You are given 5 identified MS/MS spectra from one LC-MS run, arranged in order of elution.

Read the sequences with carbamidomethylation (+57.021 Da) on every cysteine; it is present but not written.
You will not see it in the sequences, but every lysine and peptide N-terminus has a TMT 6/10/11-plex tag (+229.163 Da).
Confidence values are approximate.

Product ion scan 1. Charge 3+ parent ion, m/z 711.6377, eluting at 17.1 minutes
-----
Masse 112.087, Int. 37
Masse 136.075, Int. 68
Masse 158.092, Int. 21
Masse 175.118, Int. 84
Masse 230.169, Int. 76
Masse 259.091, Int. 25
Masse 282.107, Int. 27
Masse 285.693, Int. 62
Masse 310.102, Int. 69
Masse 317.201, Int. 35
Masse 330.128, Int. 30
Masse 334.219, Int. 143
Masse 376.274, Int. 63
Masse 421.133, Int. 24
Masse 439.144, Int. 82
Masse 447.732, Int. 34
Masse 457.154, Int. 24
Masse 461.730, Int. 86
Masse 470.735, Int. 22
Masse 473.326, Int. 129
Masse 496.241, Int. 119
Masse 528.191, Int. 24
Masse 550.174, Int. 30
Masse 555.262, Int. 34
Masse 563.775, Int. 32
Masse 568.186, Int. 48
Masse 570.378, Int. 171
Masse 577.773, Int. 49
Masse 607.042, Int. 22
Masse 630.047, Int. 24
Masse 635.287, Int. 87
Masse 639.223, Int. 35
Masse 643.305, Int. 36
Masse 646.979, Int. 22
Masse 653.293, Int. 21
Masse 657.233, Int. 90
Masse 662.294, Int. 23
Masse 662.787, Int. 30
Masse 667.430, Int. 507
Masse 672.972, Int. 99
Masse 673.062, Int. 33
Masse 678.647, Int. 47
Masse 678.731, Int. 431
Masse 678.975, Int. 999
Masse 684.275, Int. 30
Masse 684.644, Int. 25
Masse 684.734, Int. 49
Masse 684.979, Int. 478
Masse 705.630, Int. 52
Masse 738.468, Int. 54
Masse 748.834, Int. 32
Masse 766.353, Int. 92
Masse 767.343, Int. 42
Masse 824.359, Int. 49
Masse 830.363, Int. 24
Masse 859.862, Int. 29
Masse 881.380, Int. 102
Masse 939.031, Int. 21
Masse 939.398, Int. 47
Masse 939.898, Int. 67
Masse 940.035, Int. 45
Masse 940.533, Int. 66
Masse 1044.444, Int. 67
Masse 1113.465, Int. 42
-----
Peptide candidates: {"SYGGGDRS(+79.97)YGGGGGGYSNR": "very strong, 99%"}
Elemental formula: C82[13C]4H127N27[15N]O34P; Protein's organism: Danio rerio; Observed mass: 2131.891 Da
Peak identities:
-----
Masse 112.087, Int. 37 (imm. R-NH3)
Masse 136.075, Int. 68 (imm. Y)
Masse 158.092, Int. 21 (y1-NH3)
Masse 175.118, Int. 84 (y1)
Masse 230.169, Int. 76 (intact tag)
Masse 259.091, Int. 25 (unknown)
Masse 282.107, Int. 27 (unknown)
Masse 285.693, Int. 62 (unknown)
Masse 310.102, Int. 69 (unknown)
Masse 317.201, Int. 35 (b1)
Masse 330.128, Int. 30 (unknown)
Masse 334.219, Int. 143 (unknown)
Masse 376.274, Int. 63 (unknown)
Masse 421.133, Int. 24 (unknown)
Masse 439.144, Int. 82 (unknown)
Masse 447.732, Int. 34 (unknown)
Masse 457.154, Int. 24 (unknown)
Masse 461.730, Int. 86 (b7++)
Masse 470.735, Int. 22 (unknown)
Masse 473.326, Int. 129 (unknown)
Masse 496.241, Int. 119 (b8-H3PO4++)
Masse 528.191, Int. 24 (unknown)
Masse 550.174, Int. 30 (unknown)
Masse 555.262, Int. 34 (unknown)
Masse 563.775, Int. 32 (unknown)
Masse 568.186, Int. 48 (unknown)
Masse 570.378, Int. 171 (unknown)
Masse 577.773, Int. 49 (b9-H3PO4++)
Masse 607.042, Int. 22 (unknown)
Masse 630.047, Int. 24 (unknown)
Masse 635.287, Int. 87 (y6-H2O)
Masse 639.223, Int. 35 (unknown)
Masse 643.305, Int. 36 (unknown)
Masse 646.979, Int. 22 (unknown)
Masse 653.293, Int. 21 (y6)
Masse 657.233, Int. 90 (unknown)
Masse 662.294, Int. 23 (unknown)
Masse 662.787, Int. 30 (unknown)
Masse 667.430, Int. 507 (unknown)
Masse 672.972, Int. 99 (unknown)
Masse 673.062, Int. 33 (unknown)
Masse 678.647, Int. 47 (unknown)
Masse 678.731, Int. 431 (unknown)
Masse 678.975, Int. 999 (precursor-H3PO4+++)
Masse 684.275, Int. 30 (y13++)
Masse 684.644, Int. 25 (unknown)
Masse 684.734, Int. 49 (unknown)
Masse 684.979, Int. 478 (unknown)
Masse 705.630, Int. 52 (precursor-H2O+++)
Masse 738.468, Int. 54 (unknown)
Masse 748.834, Int. 32 (b15-H3PO4++)
Masse 766.353, Int. 92 (b6)
Masse 767.343, Int. 42 (y8)
Masse 824.359, Int. 49 (y9)
Masse 830.363, Int. 24 (b16-H3PO4++)
Masse 859.862, Int. 29 (y18-H3PO4++)
Masse 881.380, Int. 102 (y10)
Masse 939.031, Int. 21 (unknown)
Masse 939.398, Int. 47 (unknown)
Masse 939.898, Int. 67 (unknown)
Masse 940.035, Int. 45 (unknown)
Masse 940.533, Int. 66 (unknown)
Masse 1044.444, Int. 67 (y11)
Masse 1113.465, Int. 42 (y12-H3PO4)
-----

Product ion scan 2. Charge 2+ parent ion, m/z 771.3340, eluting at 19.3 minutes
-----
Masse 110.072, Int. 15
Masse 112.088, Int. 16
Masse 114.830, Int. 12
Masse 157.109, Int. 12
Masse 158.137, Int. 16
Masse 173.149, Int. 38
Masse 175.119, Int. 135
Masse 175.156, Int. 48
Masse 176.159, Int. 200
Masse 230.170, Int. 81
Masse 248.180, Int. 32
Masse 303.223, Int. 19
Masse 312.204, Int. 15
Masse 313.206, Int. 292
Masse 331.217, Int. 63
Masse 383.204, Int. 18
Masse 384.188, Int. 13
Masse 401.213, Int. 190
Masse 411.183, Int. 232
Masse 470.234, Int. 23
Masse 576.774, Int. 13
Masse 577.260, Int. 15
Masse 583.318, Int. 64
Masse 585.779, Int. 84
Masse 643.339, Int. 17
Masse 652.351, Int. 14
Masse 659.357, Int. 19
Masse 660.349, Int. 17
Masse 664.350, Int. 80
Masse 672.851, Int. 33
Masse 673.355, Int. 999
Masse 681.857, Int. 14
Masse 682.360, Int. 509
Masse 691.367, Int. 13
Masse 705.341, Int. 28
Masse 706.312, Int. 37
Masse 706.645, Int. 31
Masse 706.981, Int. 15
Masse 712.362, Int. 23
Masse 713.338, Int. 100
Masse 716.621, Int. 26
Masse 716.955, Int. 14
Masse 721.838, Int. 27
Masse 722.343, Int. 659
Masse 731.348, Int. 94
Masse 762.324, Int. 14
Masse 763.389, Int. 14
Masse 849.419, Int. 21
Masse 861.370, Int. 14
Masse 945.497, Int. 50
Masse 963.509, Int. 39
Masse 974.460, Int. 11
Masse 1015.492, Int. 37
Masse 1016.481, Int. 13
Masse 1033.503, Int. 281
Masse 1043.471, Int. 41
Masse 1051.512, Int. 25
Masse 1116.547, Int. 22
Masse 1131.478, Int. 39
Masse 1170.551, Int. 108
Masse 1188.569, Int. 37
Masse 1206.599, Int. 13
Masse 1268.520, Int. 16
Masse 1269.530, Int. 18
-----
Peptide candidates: {"T(+79.97)PSHELS(+79.97)PER": "very strong, 99%"}
Elemental formula: C56[13C]4H99N16[15N]O26P2; Protein's organism: Danio rerio; Observed mass: 1540.653 Da
Peak identities:
-----
Masse 110.072, Int. 15 (imm. H)
Masse 112.088, Int. 16 (imm. R-NH3)
Masse 114.830, Int. 12 (unknown)
Masse 157.109, Int. 12 (y1-H2O)
Masse 158.137, Int. 16 (unknown)
Masse 173.149, Int. 38 (unknown)
Masse 175.119, Int. 135 (y1)
Masse 175.156, Int. 48 (unknown)
Masse 176.159, Int. 200 (unknown)
Masse 230.170, Int. 81 (intact tag)
Masse 248.180, Int. 32 (unknown)
Masse 303.223, Int. 19 (unknown)
Masse 312.204, Int. 15 (unknown)
Masse 313.206, Int. 292 (unknown)
Masse 331.217, Int. 63 (unknown)
Masse 383.204, Int. 18 (y3-H2O)
Masse 384.188, Int. 13 (y3-NH3)
Masse 401.213, Int. 190 (y3)
Masse 411.183, Int. 232 (b1)
Masse 470.234, Int. 23 (y4-H3PO4)
Masse 576.774, Int. 13 (unknown)
Masse 577.260, Int. 15 (b3-H2O)
Masse 583.318, Int. 64 (y5-H3PO4)
Masse 585.779, Int. 84 (unknown)
Masse 643.339, Int. 17 (unknown)
Masse 652.351, Int. 14 (unknown)
Masse 659.357, Int. 19 (unknown)
Masse 660.349, Int. 17 (unknown)
Masse 664.350, Int. 80 (unknown)
Masse 672.851, Int. 33 (unknown)
Masse 673.355, Int. 999 (unknown)
Masse 681.857, Int. 14 (unknown)
Masse 682.360, Int. 509 (unknown)
Masse 691.367, Int. 13 (unknown)
Masse 705.341, Int. 28 (unknown)
Masse 706.312, Int. 37 (unknown)
Masse 706.645, Int. 31 (unknown)
Masse 706.981, Int. 15 (unknown)
Masse 712.362, Int. 23 (y6-H3PO4)
Masse 713.338, Int. 100 (unknown)
Masse 716.621, Int. 26 (unknown)
Masse 716.955, Int. 14 (unknown)
Masse 721.838, Int. 27 (unknown)
Masse 722.343, Int. 659 (precursor-H3PO4++)
Masse 731.348, Int. 94 (unknown)
Masse 762.324, Int. 14 (precursor-H2O++)
Masse 763.389, Int. 14 (b5-H3PO4)
Masse 849.419, Int. 21 (y7-H3PO4)
Masse 861.370, Int. 14 (b5)
Masse 945.497, Int. 50 (unknown)
Masse 963.509, Int. 39 (unknown)
Masse 974.460, Int. 11 (b6)
Masse 1015.492, Int. 37 (unknown)
Masse 1016.481, Int. 13 (unknown)
Masse 1033.503, Int. 281 (y9-H3PO4)
Masse 1043.471, Int. 41 (b7-H3PO4)
Masse 1051.512, Int. 25 (unknown)
Masse 1116.547, Int. 22 (unknown)
Masse 1131.478, Int. 39 (y9)
Masse 1170.551, Int. 108 (unknown)
Masse 1188.569, Int. 37 (unknown)
Masse 1206.599, Int. 13 (unknown)
Masse 1268.520, Int. 16 (unknown)
Masse 1269.530, Int. 18 (unknown)
-----

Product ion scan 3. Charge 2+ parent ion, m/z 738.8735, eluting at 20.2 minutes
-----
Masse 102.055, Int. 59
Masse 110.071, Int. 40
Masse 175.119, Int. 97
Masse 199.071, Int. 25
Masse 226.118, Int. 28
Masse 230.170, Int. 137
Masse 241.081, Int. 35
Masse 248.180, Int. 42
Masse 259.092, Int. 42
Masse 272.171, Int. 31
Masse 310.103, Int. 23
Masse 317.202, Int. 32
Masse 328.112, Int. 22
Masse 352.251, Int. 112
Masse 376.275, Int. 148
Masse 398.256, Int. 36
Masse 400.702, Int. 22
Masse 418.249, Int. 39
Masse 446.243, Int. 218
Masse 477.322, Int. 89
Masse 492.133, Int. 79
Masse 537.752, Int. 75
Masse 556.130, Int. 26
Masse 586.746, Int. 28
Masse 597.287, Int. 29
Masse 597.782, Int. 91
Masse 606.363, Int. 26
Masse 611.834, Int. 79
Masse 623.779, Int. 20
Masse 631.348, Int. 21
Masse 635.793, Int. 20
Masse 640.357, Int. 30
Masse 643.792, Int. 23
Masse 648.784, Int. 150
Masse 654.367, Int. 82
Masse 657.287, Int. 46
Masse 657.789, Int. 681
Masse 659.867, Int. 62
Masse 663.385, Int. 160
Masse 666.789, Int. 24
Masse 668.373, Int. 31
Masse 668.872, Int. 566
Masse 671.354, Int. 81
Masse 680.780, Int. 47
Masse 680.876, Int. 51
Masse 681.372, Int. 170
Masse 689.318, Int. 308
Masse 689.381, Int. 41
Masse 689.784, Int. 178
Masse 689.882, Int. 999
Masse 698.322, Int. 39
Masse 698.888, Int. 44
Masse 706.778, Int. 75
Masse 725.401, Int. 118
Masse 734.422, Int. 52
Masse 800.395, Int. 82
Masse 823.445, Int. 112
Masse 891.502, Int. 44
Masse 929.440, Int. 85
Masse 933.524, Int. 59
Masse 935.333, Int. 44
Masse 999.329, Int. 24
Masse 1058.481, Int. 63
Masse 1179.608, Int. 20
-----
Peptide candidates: {"SEPIS(+79.97)PPRER": "strong, 90%"}
Elemental formula: C57[13C]4H103N17[15N]O22P; Protein's organism: Danio rerio; Observed mass: 1475.732 Da
Peak identities:
-----
Masse 102.055, Int. 59 (imm. E)
Masse 110.071, Int. 40 (unknown)
Masse 175.119, Int. 97 (y1)
Masse 199.071, Int. 25 (unknown)
Masse 226.118, Int. 28 (unknown)
Masse 230.170, Int. 137 (intact tag)
Masse 241.081, Int. 35 (unknown)
Masse 248.180, Int. 42 (unknown)
Masse 259.092, Int. 42 (unknown)
Masse 272.171, Int. 31 (unknown)
Masse 310.103, Int. 23 (unknown)
Masse 317.202, Int. 32 (b1)
Masse 328.112, Int. 22 (unknown)
Masse 352.251, Int. 112 (unknown)
Masse 376.275, Int. 148 (unknown)
Masse 398.256, Int. 36 (unknown)
Masse 400.702, Int. 22 (unknown)
Masse 418.249, Int. 39 (a2)
Masse 446.243, Int. 218 (b2)
Masse 477.322, Int. 89 (unknown)
Masse 492.133, Int. 79 (unknown)
Masse 537.752, Int. 75 (unknown)
Masse 556.130, Int. 26 (unknown)
Masse 586.746, Int. 28 (unknown)
Masse 597.287, Int. 29 (unknown)
Masse 597.782, Int. 91 (unknown)
Masse 606.363, Int. 26 (unknown)
Masse 611.834, Int. 79 (unknown)
Masse 623.779, Int. 20 (unknown)
Masse 631.348, Int. 21 (unknown)
Masse 635.793, Int. 20 (unknown)
Masse 640.357, Int. 30 (unknown)
Masse 643.792, Int. 23 (unknown)
Masse 648.784, Int. 150 (unknown)
Masse 654.367, Int. 82 (y5)
Masse 657.287, Int. 46 (unknown)
Masse 657.789, Int. 681 (unknown)
Masse 659.867, Int. 62 (unknown)
Masse 663.385, Int. 160 (unknown)
Masse 666.789, Int. 24 (unknown)
Masse 668.373, Int. 31 (unknown)
Masse 668.872, Int. 566 (unknown)
Masse 671.354, Int. 81 (unknown)
Masse 680.780, Int. 47 (unknown)
Masse 680.876, Int. 51 (unknown)
Masse 681.372, Int. 170 (unknown)
Masse 689.318, Int. 308 (unknown)
Masse 689.381, Int. 41 (unknown)
Masse 689.784, Int. 178 (unknown)
Masse 689.882, Int. 999 (precursor-H3PO4++)
Masse 698.322, Int. 39 (unknown)
Masse 698.888, Int. 44 (unknown)
Masse 706.778, Int. 75 (unknown)
Masse 725.401, Int. 118 (b5-H3PO4)
Masse 734.422, Int. 52 (unknown)
Masse 800.395, Int. 82 (unknown)
Masse 823.445, Int. 112 (unknown)
Masse 891.502, Int. 44 (unknown)
Masse 929.440, Int. 85 (unknown)
Masse 933.524, Int. 59 (y8-H3PO4)
Masse 935.333, Int. 44 (unknown)
Masse 999.329, Int. 24 (unknown)
Masse 1058.481, Int. 63 (unknown)
Masse 1179.608, Int. 20 (unknown)
-----

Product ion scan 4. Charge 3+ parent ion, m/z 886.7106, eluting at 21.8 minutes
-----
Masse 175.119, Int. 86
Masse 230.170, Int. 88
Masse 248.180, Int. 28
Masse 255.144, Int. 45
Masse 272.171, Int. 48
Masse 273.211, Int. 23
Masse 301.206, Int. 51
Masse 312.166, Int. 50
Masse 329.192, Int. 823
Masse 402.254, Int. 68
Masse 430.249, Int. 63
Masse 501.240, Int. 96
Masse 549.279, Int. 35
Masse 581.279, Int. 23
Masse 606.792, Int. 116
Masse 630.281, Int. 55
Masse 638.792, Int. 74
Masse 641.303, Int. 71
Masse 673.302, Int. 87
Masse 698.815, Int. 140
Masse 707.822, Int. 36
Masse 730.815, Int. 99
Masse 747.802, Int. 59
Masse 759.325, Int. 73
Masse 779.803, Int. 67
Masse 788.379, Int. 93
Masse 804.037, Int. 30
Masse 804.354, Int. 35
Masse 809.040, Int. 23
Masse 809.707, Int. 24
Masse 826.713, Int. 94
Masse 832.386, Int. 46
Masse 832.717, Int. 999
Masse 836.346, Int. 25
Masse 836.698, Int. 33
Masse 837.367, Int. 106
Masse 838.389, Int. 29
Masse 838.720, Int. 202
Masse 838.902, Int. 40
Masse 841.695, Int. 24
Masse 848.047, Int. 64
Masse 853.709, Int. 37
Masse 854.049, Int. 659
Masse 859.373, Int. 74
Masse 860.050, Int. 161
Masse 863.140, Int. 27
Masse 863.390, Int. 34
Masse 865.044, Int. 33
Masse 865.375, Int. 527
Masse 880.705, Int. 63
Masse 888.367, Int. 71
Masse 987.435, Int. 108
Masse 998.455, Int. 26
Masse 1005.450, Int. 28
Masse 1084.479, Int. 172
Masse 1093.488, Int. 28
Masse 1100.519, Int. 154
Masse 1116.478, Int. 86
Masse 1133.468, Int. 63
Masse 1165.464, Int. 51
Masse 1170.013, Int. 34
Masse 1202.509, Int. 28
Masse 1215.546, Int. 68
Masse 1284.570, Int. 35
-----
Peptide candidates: {"AEM(+15.99)ANNERDS(+79.97)DIVEEEGDGPR": "very strong, 99%"}
Elemental formula: C99[13C]4H166N30[15N]O47PS; Protein's organism: Danio rerio; Observed mass: 2657.110 Da
Peak identities:
-----
Masse 175.119, Int. 86 (y1)
Masse 230.170, Int. 88 (intact tag)
Masse 248.180, Int. 28 (unknown)
Masse 255.144, Int. 45 (y2-NH3)
Masse 272.171, Int. 48 (y2)
Masse 273.211, Int. 23 (a1)
Masse 301.206, Int. 51 (b1)
Masse 312.166, Int. 50 (y3-NH3)
Masse 329.192, Int. 823 (y3)
Masse 402.254, Int. 68 (a2)
Masse 430.249, Int. 63 (b2)
Masse 501.240, Int. 96 (y5)
Masse 549.279, Int. 35 (unknown)
Masse 581.279, Int. 23 (b8++)
Masse 606.792, Int. 116 (unknown)
Masse 630.281, Int. 55 (y6)
Masse 638.792, Int. 74 (b9++)
Masse 641.303, Int. 71 (unknown)
Masse 673.302, Int. 87 (b10-H3PO4++)
Masse 698.815, Int. 140 (unknown)
Masse 707.822, Int. 36 (unknown)
Masse 730.815, Int. 99 (b11-H3PO4++)
Masse 747.802, Int. 59 (unknown)
Masse 759.325, Int. 73 (y7)
Masse 779.803, Int. 67 (b11++)
Masse 788.379, Int. 93 (unknown)
Masse 804.037, Int. 30 (unknown)
Masse 804.354, Int. 35 (unknown)
Masse 809.040, Int. 23 (unknown)
Masse 809.707, Int. 24 (unknown)
Masse 826.713, Int. 94 (unknown)
Masse 832.386, Int. 46 (unknown)
Masse 832.717, Int. 999 (unknown)
Masse 836.346, Int. 25 (b12++)
Masse 836.698, Int. 33 (unknown)
Masse 837.367, Int. 106 (unknown)
Masse 838.389, Int. 29 (unknown)
Masse 838.720, Int. 202 (unknown)
Masse 838.902, Int. 40 (unknown)
Masse 841.695, Int. 24 (unknown)
Masse 848.047, Int. 64 (unknown)
Masse 853.709, Int. 37 (unknown)
Masse 854.049, Int. 659 (precursor-H3PO4+++)
Masse 859.373, Int. 74 (b6-NH3)
Masse 860.050, Int. 161 (unknown)
Masse 863.140, Int. 27 (unknown)
Masse 863.390, Int. 34 (unknown)
Masse 865.044, Int. 33 (unknown)
Masse 865.375, Int. 527 (precursor-CH4SO+++)
Masse 880.705, Int. 63 (precursor-H2O+++)
Masse 888.367, Int. 71 (y8)
Masse 987.435, Int. 108 (y9)
Masse 998.455, Int. 26 (unknown)
Masse 1005.450, Int. 28 (b7)
Masse 1084.479, Int. 172 (unknown)
Masse 1093.488, Int. 28 (unknown)
Masse 1100.519, Int. 154 (y10)
Masse 1116.478, Int. 86 (b18-H3PO4++)
Masse 1133.468, Int. 63 (unknown)
Masse 1165.464, Int. 51 (b18++)
Masse 1170.013, Int. 34 (unknown)
Masse 1202.509, Int. 28 (unknown)
Masse 1215.546, Int. 68 (y11)
Masse 1284.570, Int. 35 (y12-H3PO4)
-----

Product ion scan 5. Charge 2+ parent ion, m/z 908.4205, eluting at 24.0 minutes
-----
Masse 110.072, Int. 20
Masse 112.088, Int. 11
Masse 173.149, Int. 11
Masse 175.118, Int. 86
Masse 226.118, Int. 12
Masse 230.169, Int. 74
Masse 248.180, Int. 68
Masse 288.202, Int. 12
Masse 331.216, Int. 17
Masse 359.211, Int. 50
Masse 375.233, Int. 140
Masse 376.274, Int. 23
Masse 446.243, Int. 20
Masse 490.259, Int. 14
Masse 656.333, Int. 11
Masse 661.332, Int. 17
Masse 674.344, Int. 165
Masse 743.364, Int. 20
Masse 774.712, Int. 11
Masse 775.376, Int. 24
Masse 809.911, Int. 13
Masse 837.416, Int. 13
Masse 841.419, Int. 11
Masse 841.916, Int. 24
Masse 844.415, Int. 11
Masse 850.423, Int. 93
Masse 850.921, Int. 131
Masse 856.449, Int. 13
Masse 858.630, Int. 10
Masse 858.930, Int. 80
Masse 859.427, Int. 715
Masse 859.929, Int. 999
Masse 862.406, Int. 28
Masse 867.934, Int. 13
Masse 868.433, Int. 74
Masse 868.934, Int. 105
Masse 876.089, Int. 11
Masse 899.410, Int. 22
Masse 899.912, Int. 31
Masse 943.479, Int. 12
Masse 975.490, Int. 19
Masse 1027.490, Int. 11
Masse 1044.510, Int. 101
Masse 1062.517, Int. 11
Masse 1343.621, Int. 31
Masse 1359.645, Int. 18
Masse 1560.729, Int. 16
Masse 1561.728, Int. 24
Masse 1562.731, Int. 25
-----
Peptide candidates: {"ESTNNSIS(+79.97)PSDSLR": "strong, 95%"}
Elemental formula: C67[13C]4H120N20[15N]O32P; Protein's organism: Danio rerio; Observed mass: 1814.826 Da
Peak identities:
-----
Masse 110.072, Int. 20 (unknown)
Masse 112.088, Int. 11 (imm. R-NH3)
Masse 173.149, Int. 11 (unknown)
Masse 175.118, Int. 86 (y1)
Masse 226.118, Int. 12 (unknown)
Masse 230.169, Int. 74 (intact tag)
Masse 248.180, Int. 68 (unknown)
Masse 288.202, Int. 12 (y2)
Masse 331.216, Int. 17 (a1)
Masse 359.211, Int. 50 (b1)
Masse 375.233, Int. 140 (y3)
Masse 376.274, Int. 23 (unknown)
Masse 446.243, Int. 20 (b2)
Masse 490.259, Int. 14 (y4)
Masse 656.333, Int. 11 (y6-H2O)
Masse 661.332, Int. 17 (b4)
Masse 674.344, Int. 165 (y6)
Masse 743.364, Int. 20 (y7-H3PO4)
Masse 774.712, Int. 11 (unknown)
Masse 775.376, Int. 24 (b5)
Masse 809.911, Int. 13 (unknown)
Masse 837.416, Int. 13 (unknown)
Masse 841.419, Int. 11 (unknown)
Masse 841.916, Int. 24 (unknown)
Masse 844.415, Int. 11 (unknown)
Masse 850.423, Int. 93 (unknown)
Masse 850.921, Int. 131 (unknown)
Masse 856.449, Int. 13 (y8-H3PO4)
Masse 858.630, Int. 10 (unknown)
Masse 858.930, Int. 80 (unknown)
Masse 859.427, Int. 715 (precursor-H3PO4++)
Masse 859.929, Int. 999 (precursor-H3PO4++ 13C)
Masse 862.406, Int. 28 (b6)
Masse 867.934, Int. 13 (unknown)
Masse 868.433, Int. 74 (unknown)
Masse 868.934, Int. 105 (unknown)
Masse 876.089, Int. 11 (unknown)
Masse 899.410, Int. 22 (precursor-H2O++)
Masse 899.912, Int. 31 (precursor-H2O++ 13C)
Masse 943.479, Int. 12 (y9-H3PO4)
Masse 975.490, Int. 19 (b7)
Masse 1027.490, Int. 11 (unknown)
Masse 1044.510, Int. 101 (b8-H3PO4)
Masse 1062.517, Int. 11 (unknown)
Masse 1343.621, Int. 31 (b11-H3PO4)
Masse 1359.645, Int. 18 (y13-H3PO4)
Masse 1560.729, Int. 16 (unknown)
Masse 1561.728, Int. 24 (unknown)
Masse 1562.731, Int. 25 (unknown)
-----

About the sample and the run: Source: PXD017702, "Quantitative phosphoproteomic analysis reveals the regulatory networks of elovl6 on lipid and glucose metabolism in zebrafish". Sample organism: Danio rerio. Liver lysis in 8 M urea, trypsin digestion, TMT labelling and pooling, high-pH reverse-phase fractionation into 6 fractions, IMAC phosphopeptide enrichment; nanoLC (EASY-nLC 1000) Q Exactive Plus DDA, HCD. Experimental condition: material: liver; extract: IMAC phosphopeptide enrichment; tmt mix: wild type and elovl6 knockout livers. Peptides were produced with trypsin as the protease. Run on Q Exactive Plus, fragmented with HCD.